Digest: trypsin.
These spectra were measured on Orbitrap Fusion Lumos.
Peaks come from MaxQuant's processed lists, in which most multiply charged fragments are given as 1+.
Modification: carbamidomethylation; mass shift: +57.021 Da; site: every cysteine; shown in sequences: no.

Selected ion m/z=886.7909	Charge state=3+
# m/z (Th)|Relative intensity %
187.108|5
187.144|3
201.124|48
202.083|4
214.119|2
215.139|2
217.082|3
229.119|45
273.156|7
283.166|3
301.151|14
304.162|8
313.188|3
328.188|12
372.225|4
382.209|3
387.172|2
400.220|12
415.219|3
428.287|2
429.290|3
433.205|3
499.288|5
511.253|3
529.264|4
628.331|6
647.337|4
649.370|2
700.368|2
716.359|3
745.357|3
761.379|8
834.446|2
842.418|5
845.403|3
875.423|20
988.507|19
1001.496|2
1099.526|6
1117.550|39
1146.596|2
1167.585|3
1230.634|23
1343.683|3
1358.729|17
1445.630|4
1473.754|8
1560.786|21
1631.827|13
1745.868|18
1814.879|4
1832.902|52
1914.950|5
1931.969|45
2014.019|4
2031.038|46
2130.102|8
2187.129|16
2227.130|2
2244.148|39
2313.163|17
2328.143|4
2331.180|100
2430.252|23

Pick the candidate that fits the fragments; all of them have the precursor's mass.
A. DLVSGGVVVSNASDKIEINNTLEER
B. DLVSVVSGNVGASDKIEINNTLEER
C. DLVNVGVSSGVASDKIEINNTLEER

A: DLVSGGVVVSNASDKIEINNTLEER.

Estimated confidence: 98%
Peak labels: [(187.108, "VS internal"), (187.144, "TL-28 internal"), (201.124, "a_2"), (202.083, "SN internal"), (214.119, "GGV internal"), (215.139, "TL internal"), (229.119, "b_2"), (301.151, "VSN internal"), (304.162, "y_2"), (313.188, "GGVV internal"), (328.188, "b_3"), (400.220, "VVSN internal"), (415.219, "b_4"), (433.205, "y_3"), (511.253, "b_6-18"), (529.264, "b_6"), (628.331, "b_7"), (647.337, "y_5"), (761.379, "y_6"), (875.423, "y_7"), (988.507, "y_8"), (1117.550, "y_9"), (1230.634, "y_10"), (1358.729, "y_11"), (1473.754, "y_12"), (1560.786, "y_13"), (1631.827, "y_14"), (1745.868, "y_15"), (1814.879, "y_16-18"), (1832.902, "y_16"), (1914.950, "y_17-17"), (1931.969, "y_17"), (2014.019, "y_18-17"), (2031.038, "y_18"), (2130.102, "y_19"), (2187.129, "y_20"), (2227.130, "y_21-17"), (2244.148, "y_21"), (2313.163, "y_22-18"), (2331.180, "y_22"), (2430.252, "y_23")]